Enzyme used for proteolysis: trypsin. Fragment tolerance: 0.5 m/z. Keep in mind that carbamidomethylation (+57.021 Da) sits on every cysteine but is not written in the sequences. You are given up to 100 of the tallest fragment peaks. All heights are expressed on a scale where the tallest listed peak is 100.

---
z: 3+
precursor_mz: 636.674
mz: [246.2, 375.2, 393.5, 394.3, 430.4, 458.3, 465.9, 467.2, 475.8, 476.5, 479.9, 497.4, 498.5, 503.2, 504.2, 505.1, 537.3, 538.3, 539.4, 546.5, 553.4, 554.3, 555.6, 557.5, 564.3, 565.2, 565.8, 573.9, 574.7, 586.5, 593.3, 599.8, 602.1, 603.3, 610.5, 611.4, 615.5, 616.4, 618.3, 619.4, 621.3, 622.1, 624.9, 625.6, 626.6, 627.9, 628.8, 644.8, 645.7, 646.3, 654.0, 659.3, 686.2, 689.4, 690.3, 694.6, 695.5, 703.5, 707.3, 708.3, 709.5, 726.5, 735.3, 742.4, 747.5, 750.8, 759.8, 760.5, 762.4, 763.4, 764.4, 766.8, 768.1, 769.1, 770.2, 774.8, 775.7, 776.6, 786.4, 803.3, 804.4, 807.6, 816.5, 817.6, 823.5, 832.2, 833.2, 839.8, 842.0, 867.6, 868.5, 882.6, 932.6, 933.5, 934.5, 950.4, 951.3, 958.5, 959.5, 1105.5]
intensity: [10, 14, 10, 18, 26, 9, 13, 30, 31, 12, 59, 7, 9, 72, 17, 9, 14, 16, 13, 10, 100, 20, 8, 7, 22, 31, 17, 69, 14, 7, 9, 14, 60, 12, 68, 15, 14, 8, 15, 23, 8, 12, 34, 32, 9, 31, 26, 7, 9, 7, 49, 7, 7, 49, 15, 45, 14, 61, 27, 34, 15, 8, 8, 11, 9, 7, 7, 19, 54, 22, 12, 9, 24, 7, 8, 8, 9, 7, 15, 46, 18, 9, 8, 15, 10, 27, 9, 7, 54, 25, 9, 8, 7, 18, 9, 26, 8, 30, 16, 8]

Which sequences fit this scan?
GGQVHLGLPVFNSVQEAR (high, 99%)

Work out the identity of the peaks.
y2: 246.2
y3: 375.2
b9^2: 430.4
y8^2: 475.8
b10^2: 479.9
y4: 503.2
y4 13C: 504.2
b11^2: 553.4
a6: 564.3
y10^2: 573.9
b12^2: 610.5
b13-H2O^2: 644.8
b13^2: 654.0
y12^2: 659.3
y6: 689.4
y6 13C: 690.3
b14^2: 703.5
b8: 762.4
b8 13C: 763.4
y7-NH3: 786.4
y7: 803.3
y7 13C: 804.4
b17^2: 867.6
y8: 950.4
y8 13C: 951.3
b10: 958.5
b10 13C: 959.5

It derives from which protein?
Succinate--CoA ligase [ADP/GDP-forming] subunit alpha, mitochondrial (A0A8W8INR1), residues 71 to 88; it is shared, with other genes numbering 7.